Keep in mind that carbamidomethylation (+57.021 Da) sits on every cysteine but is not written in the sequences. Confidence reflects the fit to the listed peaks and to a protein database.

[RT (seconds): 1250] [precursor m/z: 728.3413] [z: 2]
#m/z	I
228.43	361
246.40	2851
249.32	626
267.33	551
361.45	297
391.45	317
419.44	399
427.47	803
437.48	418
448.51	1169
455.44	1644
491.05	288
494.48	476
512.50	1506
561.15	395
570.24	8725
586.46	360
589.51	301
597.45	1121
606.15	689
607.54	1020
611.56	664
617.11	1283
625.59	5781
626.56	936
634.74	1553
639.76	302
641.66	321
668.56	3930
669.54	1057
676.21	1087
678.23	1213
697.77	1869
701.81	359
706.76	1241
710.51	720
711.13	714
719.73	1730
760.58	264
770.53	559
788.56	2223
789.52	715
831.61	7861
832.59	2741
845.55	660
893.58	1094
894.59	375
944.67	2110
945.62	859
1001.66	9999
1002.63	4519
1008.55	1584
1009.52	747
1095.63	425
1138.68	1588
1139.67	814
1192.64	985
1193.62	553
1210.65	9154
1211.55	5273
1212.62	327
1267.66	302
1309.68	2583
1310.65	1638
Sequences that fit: {"TSEHGIYGYSDVK": "99%"}
Modifications: none
Molecular formula: C64H94N16O23
Calculated monoisotopic mass: 1454.6678 Da
Matched intensity: 87%
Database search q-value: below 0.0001
Observed mass: 1454.668 Da
Order taken from the database: none
Fragment assignments:
ion	m/z
y2	246.40
y3	361.45
y4	448.51
y5	611.56
y6	668.56
y7	831.61
y8	944.67
y9	1001.66
y10	1138.68
y10++	570.24
y11	1267.66
y11++	634.74
y12++	678.23
b4	455.44
b5	512.50
b7	788.56
b8	845.55
b9	1008.55
b10	1095.63
b11	1210.65
b12	1309.68
y2-H2O	228.43
b4-H2O	437.48
b5-H2O	494.48
b6-H2O	607.54
b7-H2O	770.53
b11-H2O	1192.64
a4	427.47
a6	597.45
a7	760.58
b6 or y11-H2O++	625.59
p-H2O++	719.73
y6 M+1	669.54
b7 M+1	789.52
y7 M+1	832.59
y8 M+1	945.62
y9 M+1	1002.63
b9 M+1	1009.52
y10 M+1	1139.67
b11-H2O M+1	1193.62
b11 M+1	1211.55
b12 M+1	1310.65

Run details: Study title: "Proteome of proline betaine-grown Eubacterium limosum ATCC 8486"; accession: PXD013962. Sample from Eubacterium limosum. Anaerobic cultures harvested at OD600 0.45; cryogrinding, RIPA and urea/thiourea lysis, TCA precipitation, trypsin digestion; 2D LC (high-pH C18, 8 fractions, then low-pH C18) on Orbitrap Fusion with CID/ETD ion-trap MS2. Conditions of this sample: strain: ATCC 8486; material: cells; medium: defined medium with 50 mM proline betaine; treatment: growth substrate proline betaine. The digest was prepared with trypsin. Acquired on Orbitrap Fusion. MS2 resolution: low (0.5 m/z tolerance).